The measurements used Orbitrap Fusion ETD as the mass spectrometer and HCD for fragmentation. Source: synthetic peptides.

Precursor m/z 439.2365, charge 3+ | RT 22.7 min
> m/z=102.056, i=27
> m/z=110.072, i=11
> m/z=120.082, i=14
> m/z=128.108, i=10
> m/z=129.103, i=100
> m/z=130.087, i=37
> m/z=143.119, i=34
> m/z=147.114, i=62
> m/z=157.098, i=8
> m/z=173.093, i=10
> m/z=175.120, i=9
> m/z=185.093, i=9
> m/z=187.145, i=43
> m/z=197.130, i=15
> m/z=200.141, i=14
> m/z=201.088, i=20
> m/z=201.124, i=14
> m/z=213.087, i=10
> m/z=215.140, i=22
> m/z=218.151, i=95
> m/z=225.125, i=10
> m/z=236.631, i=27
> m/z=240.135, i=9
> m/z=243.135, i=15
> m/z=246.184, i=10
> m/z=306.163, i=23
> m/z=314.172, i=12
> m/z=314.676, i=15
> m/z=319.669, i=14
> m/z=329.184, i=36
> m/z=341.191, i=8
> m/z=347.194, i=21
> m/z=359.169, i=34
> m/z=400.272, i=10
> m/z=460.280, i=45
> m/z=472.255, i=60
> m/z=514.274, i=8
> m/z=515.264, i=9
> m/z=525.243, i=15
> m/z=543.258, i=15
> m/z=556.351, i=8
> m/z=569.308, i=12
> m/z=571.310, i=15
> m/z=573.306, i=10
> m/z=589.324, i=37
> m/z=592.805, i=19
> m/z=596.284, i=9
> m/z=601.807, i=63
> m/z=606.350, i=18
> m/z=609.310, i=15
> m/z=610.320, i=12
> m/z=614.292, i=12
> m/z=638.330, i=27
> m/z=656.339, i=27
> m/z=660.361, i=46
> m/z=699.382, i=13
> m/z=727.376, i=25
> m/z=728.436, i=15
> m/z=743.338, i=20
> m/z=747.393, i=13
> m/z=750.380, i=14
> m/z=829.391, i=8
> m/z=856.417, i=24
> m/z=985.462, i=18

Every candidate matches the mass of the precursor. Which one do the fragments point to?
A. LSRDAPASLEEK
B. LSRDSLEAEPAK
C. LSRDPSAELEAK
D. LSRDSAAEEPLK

Answer C: LSRDPSAELEAK.

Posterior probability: 0.99
Matched peaks:
y1	147.11
y2	218.15
y3	347.19
y4	460.28
y5	589.32
y6	660.36
y7	747.39
y11^2+	601.81
b2	201.12
b4	472.26
b4^2+	236.63
b5	569.31
b6	656.34
b7	727.38
b8	856.42
y1-H2O	129.10
y1-NH3	130.09
y2-H2O	200.14
y3-H2O	329.18
y5-H2O	571.31
y11-H2O^2+	592.81
b6-H2O	638.33
b6-H2O^2+	319.67
a7	699.38
internal PS-CO	157.10
internal AE-CO	173.09
internal PS	185.09
internal AE	201.09
internal DP	213.09
internal EL-CO	215.14
internal EL-H2O	225.13
internal EL	243.14
internal AEL	314.17
internal SRD	359.17
Imm-E	102.06